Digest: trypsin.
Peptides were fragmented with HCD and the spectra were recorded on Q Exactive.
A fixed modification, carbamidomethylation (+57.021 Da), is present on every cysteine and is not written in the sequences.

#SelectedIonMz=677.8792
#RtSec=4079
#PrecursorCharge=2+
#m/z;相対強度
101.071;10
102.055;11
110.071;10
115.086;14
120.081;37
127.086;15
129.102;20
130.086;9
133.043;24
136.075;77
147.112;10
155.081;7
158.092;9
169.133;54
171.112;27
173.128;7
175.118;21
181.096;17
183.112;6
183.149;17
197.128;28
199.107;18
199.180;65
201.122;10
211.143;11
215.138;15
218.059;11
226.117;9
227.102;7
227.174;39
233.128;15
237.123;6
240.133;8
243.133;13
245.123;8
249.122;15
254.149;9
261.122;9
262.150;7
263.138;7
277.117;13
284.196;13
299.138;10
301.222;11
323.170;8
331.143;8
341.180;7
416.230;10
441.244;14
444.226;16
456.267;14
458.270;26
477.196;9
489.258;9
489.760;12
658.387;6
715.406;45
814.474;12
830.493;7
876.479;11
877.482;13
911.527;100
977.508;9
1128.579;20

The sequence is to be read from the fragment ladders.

The precursor, m/z 677.8792 with charge state 2+, has neutral mass 1353.744 Da.

Beginning at water plus a proton (19.018), read the y ions from the C-terminus:
y1 175.118: +156.100 = R
y2 262.150: +87.032 = S
y4 458.270: +196.120 = a gap, perhaps P + V
y6 658.387: +200.117 = a gap, perhaps L/I + S, or T + V
y7 715.406: +57.019 = G
y8 814.474: +99.068 = V
y9 911.527: +97.053 = P
y11 1128.579: +217.052 = a gap, perhaps C(+57.02) + G
What is left from the last y ion to MH+: 226.17 = possibly L/I + L/I

Stepping through the b ions from the N-terminus, beginning from a proton (1.007):
b2 227.174: +226.167 = possibly L/I + L/I
b3 284.196: +57.022 = G
b4 444.226: +160.030 = C(+57.02)

Combined: <gap 226.167>GCPVG<gap 200.117><gap 196.120>SR. These steps give only the mass of each gap.

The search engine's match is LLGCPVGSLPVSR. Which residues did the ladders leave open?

226.167: LL, 226.168 by calculation
200.117: SL, 200.116 by calculation
196.120: PV, 196.121 by calculation
Its calculated mass is 1353.744 Da, and the precursor gives 1353.744.

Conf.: 99%
Assignments:
175.12 y1 +R
262.15 y2 +S
458.27 y4 +PV
658.39 y6 +SL
715.41 y7 +G
814.47 y8 +V
911.53 y9 +P
456.27 y9^2+
1128.58 y11 +GC
227.17 b2 +LL
284.20 b3 +G
444.23 b4 +C
158.09 y1-17
245.12 y2-17
441.24 y4-17
199.18 a2
416.23 a4
254.15 int PVG
331.14 int LGC
341.18 int PVGS
133.04 imm C(cam)